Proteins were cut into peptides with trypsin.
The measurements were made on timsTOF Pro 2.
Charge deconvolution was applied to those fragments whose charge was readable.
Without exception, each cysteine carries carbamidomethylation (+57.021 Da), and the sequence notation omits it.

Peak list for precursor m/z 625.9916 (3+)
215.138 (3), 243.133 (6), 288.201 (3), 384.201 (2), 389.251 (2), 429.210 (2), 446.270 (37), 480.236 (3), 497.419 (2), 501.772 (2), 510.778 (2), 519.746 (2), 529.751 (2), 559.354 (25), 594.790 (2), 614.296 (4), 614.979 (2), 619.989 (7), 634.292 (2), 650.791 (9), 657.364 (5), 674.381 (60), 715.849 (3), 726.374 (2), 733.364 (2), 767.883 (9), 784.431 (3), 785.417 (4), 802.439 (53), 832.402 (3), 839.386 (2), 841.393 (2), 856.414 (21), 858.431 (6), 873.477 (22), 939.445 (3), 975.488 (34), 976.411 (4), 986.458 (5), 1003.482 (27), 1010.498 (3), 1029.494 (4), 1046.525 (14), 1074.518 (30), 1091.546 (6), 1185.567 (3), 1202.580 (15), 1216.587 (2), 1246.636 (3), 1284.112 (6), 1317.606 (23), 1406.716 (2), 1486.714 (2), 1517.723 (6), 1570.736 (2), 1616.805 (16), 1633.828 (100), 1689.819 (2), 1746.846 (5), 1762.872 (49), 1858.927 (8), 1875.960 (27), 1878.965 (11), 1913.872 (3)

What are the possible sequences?
1. LEVERDNFAQDLGTLR 0.99

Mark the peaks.
215.14 (a2); 243.13 (b2); 288.20 (y2); 389.25 (y3); 446.27 (y4); 501.77 (y9-H2O^2+); 510.78 (y9^2+); 559.35 (y5); 619.99 (prec-H2O^3+); 650.79 (b11-NH3^2+); 674.38 (y6); 715.85 (b12^2+); 767.88 (y13^2+); 784.43 (y7-H2O); 785.42 (y7-NH3); 802.44 (y7); 839.39 (b7-NH3); 856.41 (b7); 873.48 (y8); 975.49 (a8); 986.46 (b8-NH3); 1003.48 (b8); 1046.53 (a9); 1074.52 (b9); 1202.58 (b10); 1317.61 (b11); 1517.72 (y13-NH3); 1570.74 (b14-H2O); 1616.81 (y14-NH3); 1633.83 (y14); 1762.87 (y15); 1875.96 (prec)

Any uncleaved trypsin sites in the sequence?
Missed sites: 1, after R5.